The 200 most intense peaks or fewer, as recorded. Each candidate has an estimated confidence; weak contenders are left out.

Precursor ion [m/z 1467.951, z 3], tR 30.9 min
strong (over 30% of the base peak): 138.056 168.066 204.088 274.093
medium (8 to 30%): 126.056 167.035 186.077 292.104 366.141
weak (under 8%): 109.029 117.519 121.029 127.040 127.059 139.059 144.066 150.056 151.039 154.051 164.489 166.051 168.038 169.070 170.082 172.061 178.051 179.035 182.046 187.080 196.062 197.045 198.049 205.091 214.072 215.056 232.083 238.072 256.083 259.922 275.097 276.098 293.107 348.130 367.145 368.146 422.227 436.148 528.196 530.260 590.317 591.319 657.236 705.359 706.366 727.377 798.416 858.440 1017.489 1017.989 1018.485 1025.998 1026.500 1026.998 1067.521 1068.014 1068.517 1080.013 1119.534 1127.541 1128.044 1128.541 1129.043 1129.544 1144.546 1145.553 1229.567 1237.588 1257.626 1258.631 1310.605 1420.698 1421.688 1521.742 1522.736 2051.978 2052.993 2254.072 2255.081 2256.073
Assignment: SSLNQTYIC[Carbamidomethyl]SVAHPASSTK plus an N-glycan near 2351 Da; its composition is open
Probability: 90%
Other possibilities: none found
Neutral mass: 4400.831 Da
Ion assignments: ox HexNAc fragment 138.056; ox HexNAc 204.088; ox HexNAc-2H2O 168.066; ox HexHexNAc 366.141; ox HexNAc-H2O 186.077; ox HexNAc fragment iso1 139.059; y6 590.317; ox HexNAc fragment 144.066; ox HexNAc iso1 205.091; ox HexNAc-2H2O iso1 169.070; Y1^2 iso1 1128.044; ox HexHexNAc iso1 367.145; Y1^2 iso2 1128.541; Y1^2 1127.541; y6 iso1 591.319; y11 1144.546; y8 798.416; y7 727.377; Y0^2 iso1 1026.500; Y0^2 1025.998; ox HexNAc-H2O iso1 187.080; Y1 iso2 2256.073; Y1 2254.072; Y1 iso1 2255.081; y12 1257.626; ox Hex2HexNAc 528.196; y11 iso1 1145.553; Y0^2 iso2 1026.998; y13 1420.698; b5 530.260; Y1^2 iso3 1129.043; y12 iso1 1258.631; ox HexHexNAc iso2 368.146

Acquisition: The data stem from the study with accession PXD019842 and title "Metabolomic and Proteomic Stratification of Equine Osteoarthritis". The sample was taken from Equus caballus. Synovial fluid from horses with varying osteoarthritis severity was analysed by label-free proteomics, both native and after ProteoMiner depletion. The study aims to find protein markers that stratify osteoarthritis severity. Experimental condition: material: synovial fluid; extract: native (no depletion). The proteins had been digested by trypsin. MS/MS acquired on Q Exactive.